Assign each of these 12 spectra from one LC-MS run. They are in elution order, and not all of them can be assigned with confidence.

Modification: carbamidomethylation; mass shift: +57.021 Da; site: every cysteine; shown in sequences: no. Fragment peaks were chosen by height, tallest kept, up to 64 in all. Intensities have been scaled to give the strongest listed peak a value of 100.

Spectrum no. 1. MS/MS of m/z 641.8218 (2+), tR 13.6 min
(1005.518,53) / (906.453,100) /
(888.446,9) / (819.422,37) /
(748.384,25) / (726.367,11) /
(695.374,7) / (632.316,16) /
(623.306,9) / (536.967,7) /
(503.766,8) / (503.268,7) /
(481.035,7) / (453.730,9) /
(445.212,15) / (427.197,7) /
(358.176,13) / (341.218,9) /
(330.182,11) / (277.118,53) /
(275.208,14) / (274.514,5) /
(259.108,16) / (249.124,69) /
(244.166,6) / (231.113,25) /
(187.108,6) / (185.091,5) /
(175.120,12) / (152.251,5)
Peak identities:
ion	m/z
y2 +KK	275.208
y6	748.384
y7 +A	819.422
y8 +S	906.453
y8(2+)	453.730
y9 +V	1005.518
y9(2+)	503.268
b2 +EF	277.118
y8-18	888.446
b2-18	259.108
b3-18	358.176
b4-18	445.212
a2	249.124
precursor-18(2+)	632.316
VS internal	187.108
y9(2+) iso1	503.766
Leading candidate: EFVSATNEEKK via the M+1 peak (secure)
Mods: none
Elemental formula: C55H88N14O21
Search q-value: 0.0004

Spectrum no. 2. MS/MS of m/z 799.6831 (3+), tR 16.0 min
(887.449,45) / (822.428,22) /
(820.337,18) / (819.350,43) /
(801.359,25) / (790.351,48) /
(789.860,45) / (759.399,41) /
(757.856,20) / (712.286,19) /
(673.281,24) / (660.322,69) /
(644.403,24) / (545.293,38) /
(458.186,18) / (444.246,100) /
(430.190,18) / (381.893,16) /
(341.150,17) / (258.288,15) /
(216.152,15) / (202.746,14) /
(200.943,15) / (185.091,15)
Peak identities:
ion	m/z
y4	444.246
y5 +T	545.293
y6 +D	660.322
y7 +V	759.399
y8 +Q	887.449
y15(2+)	789.860
b5	430.190
b10	819.350
y15-64(2+)	757.856
b8-18	673.281
PS internal	185.091
PSSGE internal	458.186
Leading candidate: AAGTESSSGAPSSGESM[Oxidation]QVDTPAEK (probable)
Mods: oxidation on M17
Elemental formula: C94H153N27O44S
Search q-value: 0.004

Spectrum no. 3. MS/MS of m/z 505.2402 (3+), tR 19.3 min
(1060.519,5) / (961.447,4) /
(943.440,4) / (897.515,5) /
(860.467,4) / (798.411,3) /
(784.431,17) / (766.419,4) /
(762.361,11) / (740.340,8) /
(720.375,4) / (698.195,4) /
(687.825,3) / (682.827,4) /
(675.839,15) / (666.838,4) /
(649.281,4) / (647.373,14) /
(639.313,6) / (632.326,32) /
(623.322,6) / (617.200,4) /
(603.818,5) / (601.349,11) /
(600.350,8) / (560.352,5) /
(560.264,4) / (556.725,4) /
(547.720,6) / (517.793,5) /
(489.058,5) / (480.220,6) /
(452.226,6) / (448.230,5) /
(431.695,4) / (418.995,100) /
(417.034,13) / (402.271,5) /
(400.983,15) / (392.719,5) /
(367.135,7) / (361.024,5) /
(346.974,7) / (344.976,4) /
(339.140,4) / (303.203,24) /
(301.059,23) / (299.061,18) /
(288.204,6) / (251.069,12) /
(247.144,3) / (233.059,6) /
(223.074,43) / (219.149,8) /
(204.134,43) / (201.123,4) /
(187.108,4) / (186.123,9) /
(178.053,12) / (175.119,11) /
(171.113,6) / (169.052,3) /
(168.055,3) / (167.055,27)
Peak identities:
ion	m/z
y2 +GK	204.134
y3 +V	303.203
y4 +V	402.271
y7 +SGT	647.373
y8 +H	784.431
y8(2+)	392.719
y9 +I	897.515
y10(2+) +H	517.793
y12(2+) +GD	603.818
y13(2+) +G	632.326
y14(2+) +S	675.839
b2 +M[Dioxidation]S	251.069
b6	617.200
b11(2+)	556.725
y2-18	186.123
y2-17	187.108
y8-18	766.419
y13-18(2+)	623.322
y14-18(2+)	666.838
b2-18	233.059
b11-18(2+)	547.720
a2	223.074
GGDH internal	367.135
Leading candidate: M[Dioxidation]SGGDHIHSGTVVGK (probable)
Mods: dioxidation on M1
Elemental formula: C61H100N20O23S
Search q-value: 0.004

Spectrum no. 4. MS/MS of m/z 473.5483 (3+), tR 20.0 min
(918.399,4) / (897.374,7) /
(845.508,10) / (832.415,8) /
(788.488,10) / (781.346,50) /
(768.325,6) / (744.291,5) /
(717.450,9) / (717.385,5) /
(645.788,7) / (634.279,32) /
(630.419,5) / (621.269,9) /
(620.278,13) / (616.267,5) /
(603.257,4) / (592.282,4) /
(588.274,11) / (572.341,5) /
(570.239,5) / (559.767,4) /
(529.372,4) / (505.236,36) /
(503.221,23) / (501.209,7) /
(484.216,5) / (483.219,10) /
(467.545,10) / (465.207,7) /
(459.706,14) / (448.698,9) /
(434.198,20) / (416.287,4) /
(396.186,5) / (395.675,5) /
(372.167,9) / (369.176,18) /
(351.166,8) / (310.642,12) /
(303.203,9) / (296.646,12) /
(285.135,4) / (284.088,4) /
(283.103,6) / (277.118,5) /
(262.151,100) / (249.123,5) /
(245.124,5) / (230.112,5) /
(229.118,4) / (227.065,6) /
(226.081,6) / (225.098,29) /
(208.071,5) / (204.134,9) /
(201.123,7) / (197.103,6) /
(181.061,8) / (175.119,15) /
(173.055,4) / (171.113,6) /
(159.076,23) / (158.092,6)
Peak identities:
ion	m/z
y1 +R	175.119
y2 +S	262.151
y4 +GD	434.198
y5 +A	505.236
y6 +E	634.279
y7 +F	781.346
y8 +H	918.399
y8(2+)	459.706
y9(2+) +S	503.221
y10(2+) +I	559.767
y11(2+) +G	588.274
y12(2+) +N[Deamidated]	645.788
y1-17	158.092
y2-17	245.124
y6-18	616.267
b2-18	226.081
b2-17	227.065
b3-18	283.103
b3-17	284.088
b4-18	396.186
b5-18	483.219
b6-18	620.278
b6-18(2+)	310.642
b7-17	768.325
b8-17	897.374
b8-18(2+)	448.698
b9-18(2+)	484.216
b11-18(2+)	570.239
precursor-18(3+)	467.545
GI internal	171.113
N[Deamidated]G internal	173.055
SH-28 internal	197.103
IS internal	201.123
SH internal	225.098
FE-28 internal	249.123
FE internal	277.118
HF internal	285.135
SHF internal	372.167
SHFE internal	501.209
Leading candidate: QN[Deamidated]GISHFEAGDSR (secure)
Mods: deamidation on N2
Elemental formula: C58H87N19O23
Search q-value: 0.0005

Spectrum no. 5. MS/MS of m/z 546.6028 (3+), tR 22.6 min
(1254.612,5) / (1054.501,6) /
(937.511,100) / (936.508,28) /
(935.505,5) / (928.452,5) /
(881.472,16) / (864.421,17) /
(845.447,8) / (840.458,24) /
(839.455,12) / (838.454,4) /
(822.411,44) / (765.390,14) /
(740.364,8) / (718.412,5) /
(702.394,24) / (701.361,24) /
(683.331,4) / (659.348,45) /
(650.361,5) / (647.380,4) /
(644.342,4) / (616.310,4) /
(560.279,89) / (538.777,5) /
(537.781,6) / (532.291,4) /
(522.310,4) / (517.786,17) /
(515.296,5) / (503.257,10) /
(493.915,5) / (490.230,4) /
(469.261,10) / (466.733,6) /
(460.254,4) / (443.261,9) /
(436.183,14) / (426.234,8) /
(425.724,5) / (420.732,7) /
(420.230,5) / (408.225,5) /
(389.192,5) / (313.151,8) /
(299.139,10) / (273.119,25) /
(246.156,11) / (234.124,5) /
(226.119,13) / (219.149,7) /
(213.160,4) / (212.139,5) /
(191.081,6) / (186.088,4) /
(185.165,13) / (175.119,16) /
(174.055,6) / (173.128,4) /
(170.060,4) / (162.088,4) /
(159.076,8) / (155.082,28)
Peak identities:
ion	m/z
y4	515.296
y5 +E	644.342
y6 +G	701.361
y7 +Y	864.421
y8 +W[Trp->Kynurenin]	1054.501
y10 +SI	1254.612
y12(2+) +PQ	740.364
y12(3+)	493.915
b2 +SA	159.076
y11-17(2+)	683.331
Leading candidate: SAPQSIW[Trp->Kynurenin]YGEDRPK (uncertain)

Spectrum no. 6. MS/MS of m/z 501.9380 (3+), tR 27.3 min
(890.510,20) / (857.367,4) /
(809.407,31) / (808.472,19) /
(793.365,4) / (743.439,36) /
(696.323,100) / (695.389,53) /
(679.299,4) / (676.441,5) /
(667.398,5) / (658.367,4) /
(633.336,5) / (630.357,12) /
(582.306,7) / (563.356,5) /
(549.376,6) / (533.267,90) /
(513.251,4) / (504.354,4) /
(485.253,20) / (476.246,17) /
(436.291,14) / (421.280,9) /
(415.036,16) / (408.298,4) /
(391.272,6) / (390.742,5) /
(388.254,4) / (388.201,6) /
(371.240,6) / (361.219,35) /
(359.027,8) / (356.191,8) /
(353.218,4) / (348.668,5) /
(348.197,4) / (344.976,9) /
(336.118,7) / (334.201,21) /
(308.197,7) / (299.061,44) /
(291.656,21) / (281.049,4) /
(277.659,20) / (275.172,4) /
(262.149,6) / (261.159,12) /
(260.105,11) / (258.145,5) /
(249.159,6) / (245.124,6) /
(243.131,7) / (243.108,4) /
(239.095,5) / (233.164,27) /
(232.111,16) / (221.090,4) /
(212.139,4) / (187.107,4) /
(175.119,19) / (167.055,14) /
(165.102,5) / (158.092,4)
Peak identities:
ion	m/z
y1 +R	175.119
y2 +S	262.149
y3 +V	361.219
y4 +D	476.246
y5 +G	533.267
y6 +Y	696.323
y6(2+)	348.668
y7 +I	809.407
b2 +CV	260.105
b3 +K	388.201
b4 +P	485.253
b4(2+)	243.131
b5 +P	582.306
b5(2+)	291.656
b6 +I	695.389
b6(2+)	348.197
b7 +I	808.472
y1-17	158.092
y2-17	245.124
y6-17	679.299
a2	232.111
a6	667.398
VS internal	187.107
YG internal	221.090
PPI internal	308.197
YGD internal	336.118
PPII internal	421.280
KPPI internal	436.291
Leading candidate: CVKPPIIYGDVSR (secure)
Mods: only the fixed ones
Elemental formula: C67H110N18O19S
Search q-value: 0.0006

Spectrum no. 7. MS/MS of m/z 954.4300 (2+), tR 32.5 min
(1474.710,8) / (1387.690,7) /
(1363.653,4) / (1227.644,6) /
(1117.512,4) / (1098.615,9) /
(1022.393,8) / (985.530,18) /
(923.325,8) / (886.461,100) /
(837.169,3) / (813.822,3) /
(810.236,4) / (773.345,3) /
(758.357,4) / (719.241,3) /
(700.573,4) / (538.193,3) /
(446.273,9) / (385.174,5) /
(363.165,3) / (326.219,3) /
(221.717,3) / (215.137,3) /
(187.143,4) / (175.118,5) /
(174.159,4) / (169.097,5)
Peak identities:
ion	m/z
y1 +R	175.118
y4 +TAV	446.273
y8	886.461
y9 +V	985.530
y10 +L	1098.615
y11 +E	1227.644
y12 +C	1387.690
y13 +S	1474.710
b7	810.236
b8 +L	923.325
b9 +V	1022.393
Leading candidate: AN[Deamidated]SCSCELVPEVDTAVR (probable)
Mods: deamidation on N2
Elemental formula: C76H126N22O31S2
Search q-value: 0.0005

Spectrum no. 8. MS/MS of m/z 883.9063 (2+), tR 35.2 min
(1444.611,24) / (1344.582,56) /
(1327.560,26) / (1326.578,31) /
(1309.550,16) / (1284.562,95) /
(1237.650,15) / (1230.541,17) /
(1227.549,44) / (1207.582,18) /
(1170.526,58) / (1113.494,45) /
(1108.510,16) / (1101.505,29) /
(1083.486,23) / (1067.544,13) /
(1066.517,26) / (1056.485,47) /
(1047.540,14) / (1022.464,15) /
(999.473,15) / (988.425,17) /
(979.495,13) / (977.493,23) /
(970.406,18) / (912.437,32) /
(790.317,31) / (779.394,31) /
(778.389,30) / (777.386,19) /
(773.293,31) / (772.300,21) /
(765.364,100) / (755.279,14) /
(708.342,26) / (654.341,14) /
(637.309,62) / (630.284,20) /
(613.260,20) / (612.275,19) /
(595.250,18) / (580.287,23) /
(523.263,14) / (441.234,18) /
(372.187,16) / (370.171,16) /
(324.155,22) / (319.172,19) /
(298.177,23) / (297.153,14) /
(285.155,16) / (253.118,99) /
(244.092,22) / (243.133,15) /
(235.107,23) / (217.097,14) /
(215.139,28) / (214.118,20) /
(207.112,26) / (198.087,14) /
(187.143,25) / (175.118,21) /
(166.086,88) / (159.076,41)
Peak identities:
ion	m/z
y1 +F	166.086
y2 +S	253.118
y3 +A	324.155
y8	779.394
y10 +PT	977.493
b2 +GT	159.076
b7	630.284
b8 +C	790.317
b11 +PTI	1101.505
b12 +E	1230.541
b14 +GG	1344.582
y2-18	235.107
b3-18	198.087
b5-18	370.171
b7-18	612.275
b7-17	613.260
b8-18	772.300
b8-17	773.293
b10-18	970.406
b11-18	1083.486
b14-18	1326.578
b14-17	1327.560
GGV internal	214.118
EGG internal	244.092
GGVA internal	285.155
PTIE internal	441.234
Leading candidate: GTGTANQCPTIEGGVASF (secure)
Mods: only the fixed ones
Elemental formula: C73H115N21O28S
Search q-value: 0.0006

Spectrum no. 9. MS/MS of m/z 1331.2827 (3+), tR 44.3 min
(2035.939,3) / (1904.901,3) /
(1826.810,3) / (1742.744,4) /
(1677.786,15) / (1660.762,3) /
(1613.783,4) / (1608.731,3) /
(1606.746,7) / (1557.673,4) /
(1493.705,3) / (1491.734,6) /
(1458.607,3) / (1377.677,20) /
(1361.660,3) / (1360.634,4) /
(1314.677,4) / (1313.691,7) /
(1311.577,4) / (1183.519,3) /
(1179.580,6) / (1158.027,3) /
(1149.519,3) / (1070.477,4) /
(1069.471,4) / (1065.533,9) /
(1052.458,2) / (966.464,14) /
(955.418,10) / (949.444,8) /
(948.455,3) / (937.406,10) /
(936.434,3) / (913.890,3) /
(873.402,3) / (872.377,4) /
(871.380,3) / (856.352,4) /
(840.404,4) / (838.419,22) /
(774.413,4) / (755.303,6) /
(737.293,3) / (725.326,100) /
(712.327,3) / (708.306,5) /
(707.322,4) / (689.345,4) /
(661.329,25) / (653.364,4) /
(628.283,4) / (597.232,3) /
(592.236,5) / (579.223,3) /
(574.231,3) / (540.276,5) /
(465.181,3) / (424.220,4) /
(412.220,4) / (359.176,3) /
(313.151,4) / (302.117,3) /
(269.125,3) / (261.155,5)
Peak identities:
ion	m/z
y2 +NK	261.155
y3 +Y	424.220
y5 +GM[Oxidation]	628.283
y6 +P	725.326
y7 +L	838.419
y8 +Q	966.464
y9 +V	1065.533
y10 +N	1179.580
y12 +PT	1377.677
y12(2+)	689.345
y13 +N	1491.734
y14 +D	1606.746
y15 +A	1677.786
y17 +NI	1904.901
y18 +M	2035.939
b13	1458.607
b14 +V	1557.673
b16 +NA	1742.744
y6-64	661.329
y6-17	708.306
y7-64	774.413
y8-17	949.444
y12-17	1360.634
y15-64	1613.783
y15-17	1660.762
b11-18	1149.519
PGM[Oxidation] internal	302.117
NPT internal	313.151
LMN internal	359.176
PTNV internal	412.220
PGM[Oxidation]Y internal	465.181
PTNVQ internal	540.276
PGM[Oxidation]YN internal	579.223
PTNVQL internal	653.364
Leading candidate: MGGTTQYTVNNQM[Dioxidation]VNATLMNIADNPTNVQLPGM[Oxidation]YNK (outside chance) / M[Dioxidation]GGTTQYTVNNQMVNATLMNIADNPTNVQLPGM[Oxidation]YNK (outside chance)
These differ only in where the modification sits.

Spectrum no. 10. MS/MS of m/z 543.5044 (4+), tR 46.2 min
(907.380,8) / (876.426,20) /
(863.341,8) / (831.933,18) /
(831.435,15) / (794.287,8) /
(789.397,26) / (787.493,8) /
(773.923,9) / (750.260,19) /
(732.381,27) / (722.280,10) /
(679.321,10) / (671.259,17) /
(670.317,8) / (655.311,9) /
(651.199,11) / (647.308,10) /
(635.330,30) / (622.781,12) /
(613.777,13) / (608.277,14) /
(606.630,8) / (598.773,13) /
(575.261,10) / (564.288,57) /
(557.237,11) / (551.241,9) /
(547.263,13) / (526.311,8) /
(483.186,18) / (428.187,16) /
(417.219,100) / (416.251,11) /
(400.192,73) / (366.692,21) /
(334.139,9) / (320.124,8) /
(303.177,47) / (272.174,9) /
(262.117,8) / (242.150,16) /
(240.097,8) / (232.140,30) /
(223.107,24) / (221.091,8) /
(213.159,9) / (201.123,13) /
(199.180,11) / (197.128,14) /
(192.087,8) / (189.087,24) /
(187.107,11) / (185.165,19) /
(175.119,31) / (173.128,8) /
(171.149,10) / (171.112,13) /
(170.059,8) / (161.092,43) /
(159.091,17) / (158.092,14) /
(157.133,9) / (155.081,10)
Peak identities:
ion	m/z
y1 +R	175.119
y2 +G	232.140
y3 +A	303.177
y4 +N	417.219
y5 +F	564.288
y6 +A	635.330
y7 +P	732.381
y7(2+)	366.692
y8 +G	789.397
y9 +S	876.426
b2 +TS	189.087
b7	794.287
b8 +L	907.380
y1-17	158.092
y4-17	400.192
y5-17	547.263
b3-18	334.139
a2	161.092
GP internal	155.081
LS-28 internal	173.128
VL-28 internal	185.165
LS internal	201.123
VL internal	213.159
YG internal	221.091
FN internal	262.117
Leading candidate: TSYGFDVLLSSTSGPAFNAGR and an aluminium ion in place of three protons (+23.958 Da), position not fixed by the fragments (probable)

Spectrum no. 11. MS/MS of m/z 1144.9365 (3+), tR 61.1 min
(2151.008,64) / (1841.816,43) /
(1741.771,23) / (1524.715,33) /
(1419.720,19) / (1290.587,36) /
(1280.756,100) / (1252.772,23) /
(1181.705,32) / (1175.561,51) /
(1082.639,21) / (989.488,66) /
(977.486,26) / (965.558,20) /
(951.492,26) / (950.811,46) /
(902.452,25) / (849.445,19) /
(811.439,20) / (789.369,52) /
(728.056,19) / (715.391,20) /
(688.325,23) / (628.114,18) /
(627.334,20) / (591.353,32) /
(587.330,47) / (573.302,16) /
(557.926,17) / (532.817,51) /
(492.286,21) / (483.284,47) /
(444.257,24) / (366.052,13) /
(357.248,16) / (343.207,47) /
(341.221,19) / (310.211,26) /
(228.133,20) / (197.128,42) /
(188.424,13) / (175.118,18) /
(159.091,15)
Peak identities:
ion	m/z
y1 +R	175.118
y3 +PA	343.207
y4 +T	444.257
y5 +E	573.302
y6 +D	688.325
y7 +T	789.369
y8 +I	902.452
y9 +S	989.488
y10 +W	1175.561
y11 +D	1290.587
y13 +SF	1524.715
y16 +TTD	1841.816
y19 +PVL	2151.008
b5	587.330
b9(2+)	492.286
b10 +V	1082.639
b11 +V	1181.705
b11(2+)	591.353
b12 +V	1280.756
b9-18	965.558
b9-18(2+)	483.284
b10-18(2+)	532.817
a12	1252.772
VP internal	197.128
VPI internal	310.211
PVLTTD internal	627.334
Imm-W	159.091
Leading candidate: YRPAVPIVSVVVPVLTTDSFDWSITDETPAR via the M+2 peak (secure)
Mods: none
Elemental formula: C157H244N38O48
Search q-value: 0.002

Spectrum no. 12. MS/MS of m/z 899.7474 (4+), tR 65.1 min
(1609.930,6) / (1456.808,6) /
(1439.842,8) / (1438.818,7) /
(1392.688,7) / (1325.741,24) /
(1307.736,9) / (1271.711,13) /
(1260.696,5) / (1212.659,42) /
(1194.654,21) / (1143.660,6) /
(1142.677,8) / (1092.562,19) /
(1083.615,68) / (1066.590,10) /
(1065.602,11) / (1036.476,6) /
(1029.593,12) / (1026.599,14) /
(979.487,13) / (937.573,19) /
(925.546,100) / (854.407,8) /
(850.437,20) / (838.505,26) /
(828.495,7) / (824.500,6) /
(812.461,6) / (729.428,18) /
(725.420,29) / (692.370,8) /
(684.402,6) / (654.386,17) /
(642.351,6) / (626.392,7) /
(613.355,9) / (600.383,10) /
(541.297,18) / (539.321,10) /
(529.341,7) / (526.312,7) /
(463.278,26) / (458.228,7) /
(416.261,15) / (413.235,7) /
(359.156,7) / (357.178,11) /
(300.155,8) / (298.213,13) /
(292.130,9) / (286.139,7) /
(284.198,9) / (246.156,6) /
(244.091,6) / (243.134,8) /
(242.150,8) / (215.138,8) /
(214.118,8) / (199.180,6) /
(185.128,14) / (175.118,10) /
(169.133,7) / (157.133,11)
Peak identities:
ion	m/z
y1 +R	175.118
y2 +A	246.156
y4 +GI	416.261
y5 +L	529.341
y6 +A	600.383
y7 +E	729.428
y8 +V	828.495
y9 +P	925.546
y9(2+)	463.278
y10 +T	1026.599
y11 +G	1083.615
y12 +E	1212.659
y13 +I	1325.741
y14 +L	1438.818
b2 +AL	185.128
b3 +L	298.213
b5 +QD	541.297
b6 +I	654.386
b7 +A	725.420
b8 +I	838.505
b9 +V	937.573
y11-18	1065.602
y11-17	1066.590
y12-18	1194.654
y13-18	1307.736
a2	157.133
IE-28 internal	215.138
LQ internal	242.150
IE internal	243.134
QD internal	244.091
AIV internal	284.198
DLG internal	286.139
YQ internal	292.130
DIA internal	300.155
LQD internal	357.178
TGAE internal	359.156
Leading candidate: ALLQDIAIVTGAEYQATDLGLLIEGTPVEALGIAR via the M+1 peak (secure)
Mods: none
Elemental formula: C161H268N40O52
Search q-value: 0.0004

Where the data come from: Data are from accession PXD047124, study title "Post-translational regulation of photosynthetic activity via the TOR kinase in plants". The sample analysed here came from Nicotiana benthamiana. Sample conditions: material: leaf; treatment: biotin labelling; time: 2 h; extract: streptavidin enrichment of biotinylated proteins. The digest was prepared with trypsin. Spectra from Q Exactive, fragmentation method HCD.